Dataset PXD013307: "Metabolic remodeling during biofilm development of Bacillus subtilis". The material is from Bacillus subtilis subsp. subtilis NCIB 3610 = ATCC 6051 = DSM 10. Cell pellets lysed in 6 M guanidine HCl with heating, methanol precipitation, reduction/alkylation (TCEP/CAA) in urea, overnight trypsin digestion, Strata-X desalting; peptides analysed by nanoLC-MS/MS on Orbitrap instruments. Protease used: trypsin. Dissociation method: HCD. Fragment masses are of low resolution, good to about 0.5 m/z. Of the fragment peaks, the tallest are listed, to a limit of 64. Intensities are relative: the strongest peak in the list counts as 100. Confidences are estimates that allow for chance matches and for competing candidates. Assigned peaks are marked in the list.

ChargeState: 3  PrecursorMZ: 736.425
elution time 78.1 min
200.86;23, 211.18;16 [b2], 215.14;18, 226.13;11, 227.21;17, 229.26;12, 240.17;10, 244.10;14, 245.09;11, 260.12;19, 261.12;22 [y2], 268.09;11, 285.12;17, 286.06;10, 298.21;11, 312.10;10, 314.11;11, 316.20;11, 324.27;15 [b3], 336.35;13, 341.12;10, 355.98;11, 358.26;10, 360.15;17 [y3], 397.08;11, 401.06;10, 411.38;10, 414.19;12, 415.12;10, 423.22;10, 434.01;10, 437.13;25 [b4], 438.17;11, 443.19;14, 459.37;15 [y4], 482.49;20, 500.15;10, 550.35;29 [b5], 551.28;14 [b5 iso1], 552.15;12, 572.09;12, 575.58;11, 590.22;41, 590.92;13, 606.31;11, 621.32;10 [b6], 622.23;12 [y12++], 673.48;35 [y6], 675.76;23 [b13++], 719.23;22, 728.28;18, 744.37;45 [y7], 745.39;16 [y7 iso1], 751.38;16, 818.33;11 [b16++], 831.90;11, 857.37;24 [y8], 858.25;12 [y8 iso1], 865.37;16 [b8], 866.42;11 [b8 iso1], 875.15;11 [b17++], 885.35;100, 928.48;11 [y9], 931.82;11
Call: PLLLIAEDVEGEALATLVVNK
ID confidence: medium
Alternative assignments: PLLIIAEDVEGEALATLVVNK - very low
Precursor neutral mass: 2206.253 Da